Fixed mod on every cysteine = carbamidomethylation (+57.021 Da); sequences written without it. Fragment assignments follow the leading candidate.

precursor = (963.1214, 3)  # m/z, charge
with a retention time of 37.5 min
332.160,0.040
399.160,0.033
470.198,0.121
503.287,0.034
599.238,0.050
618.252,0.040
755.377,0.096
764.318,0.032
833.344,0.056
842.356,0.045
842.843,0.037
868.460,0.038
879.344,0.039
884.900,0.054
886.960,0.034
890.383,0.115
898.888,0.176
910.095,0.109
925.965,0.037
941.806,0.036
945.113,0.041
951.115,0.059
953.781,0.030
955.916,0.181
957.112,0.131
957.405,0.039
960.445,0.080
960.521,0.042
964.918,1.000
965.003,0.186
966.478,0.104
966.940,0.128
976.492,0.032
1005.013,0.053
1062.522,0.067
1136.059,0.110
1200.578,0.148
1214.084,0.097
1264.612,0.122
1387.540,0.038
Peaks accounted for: 1200.578 is y21 2+, 957.112 is parent-H2O 3+, 1264.612 is y23 2+, 470.198 is b7-H2O, 1136.059 is y20 2+, 755.377 is y13 2+, 1062.522 is y19 2+, 1005.013 is y18 2+, 599.238 is b8-H2O, 879.344 is b10, 868.460 is y15 2+, 925.965 is y16 2+, 399.160 is b6-H2O, 976.492 is y17 2+, 764.318 is b9
Candidate: TGGGSGAEFDGTDLIGNIHTEHLM(ox)NTVK (90%)
Molecular formula: C121H191N35O45S
Theoretical neutral mass: 2886.3454 Da
Explained intensity: 28%
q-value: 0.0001
Residues the ladder does not order: T1-S5, G6-A7, G16-K28

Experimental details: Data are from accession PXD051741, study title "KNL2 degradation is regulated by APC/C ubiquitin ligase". The analysed material came from Arabidopsis thaliana. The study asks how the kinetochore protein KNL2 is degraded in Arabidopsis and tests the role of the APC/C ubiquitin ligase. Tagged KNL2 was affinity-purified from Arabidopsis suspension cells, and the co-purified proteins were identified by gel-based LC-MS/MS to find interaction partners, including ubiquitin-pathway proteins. Sample conditions: extract: IgG bead affinity purification, in-gel tryptic digest. Digest: trypsin. The instrument used was maXis.